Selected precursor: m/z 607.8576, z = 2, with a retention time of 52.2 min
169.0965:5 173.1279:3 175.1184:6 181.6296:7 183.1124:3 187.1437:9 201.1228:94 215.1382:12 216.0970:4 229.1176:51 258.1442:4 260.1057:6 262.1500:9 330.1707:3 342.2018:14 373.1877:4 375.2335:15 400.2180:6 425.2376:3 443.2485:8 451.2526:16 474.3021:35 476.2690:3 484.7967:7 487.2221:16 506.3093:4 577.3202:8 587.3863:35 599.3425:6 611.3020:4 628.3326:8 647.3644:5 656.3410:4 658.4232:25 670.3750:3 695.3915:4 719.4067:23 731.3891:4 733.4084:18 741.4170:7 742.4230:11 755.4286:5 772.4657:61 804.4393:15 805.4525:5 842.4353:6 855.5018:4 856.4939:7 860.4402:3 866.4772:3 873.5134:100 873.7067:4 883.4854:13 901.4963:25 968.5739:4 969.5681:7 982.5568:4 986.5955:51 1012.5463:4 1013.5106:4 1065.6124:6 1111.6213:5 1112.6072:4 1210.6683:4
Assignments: y8+ (873.5134), a2+ (201.1228), y7+ (772.4657), b2+ (229.1176), y9+ (986.5955), y5+ (587.3863), y4+ (474.3021), y6+ (658.4232), y3+ (375.2335), b3+ (342.2018), internal LT (215.1382), y2+ (262.1500), internal LT-CO (187.1437), b6+ (628.3326), b4+ (443.2485), y9-NH3+ (969.5681), y8-NH3+ (856.4939), b7+ (741.4170), y9-H2O++ (484.7967), precursor-NH3++ (599.3425), internal LTNA (400.2180), y1+ (175.1184), b6-NH3+ (611.3020), internal TN (216.0970), y8-H2O+ (855.5018), b4-H2O+ (425.2376)
Best hit: DILTNAIVISR - high
Mods: none
Elemental formula: C53H95N15O17
Precursor error: -2.0 ppm
Share of listed intensity explained: 69%
Source protein: Transcription initiation factor TFIID subunit 4 (TAF4, P50105)
Organism: Saccharomyces cerevisiae
Stretches of unproven order: D1-I2

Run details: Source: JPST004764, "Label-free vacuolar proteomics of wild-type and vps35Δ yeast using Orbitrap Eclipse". Species: Saccharomyces cerevisiae. Conditions of this sample: strain: BY4741; material: isolated vacuoles; genotype: vps35 deletion; time: stationary phase. The digest was prepared with trypsin. Note that the data were acquired on Orbitrap Eclipse with HCD fragmentation.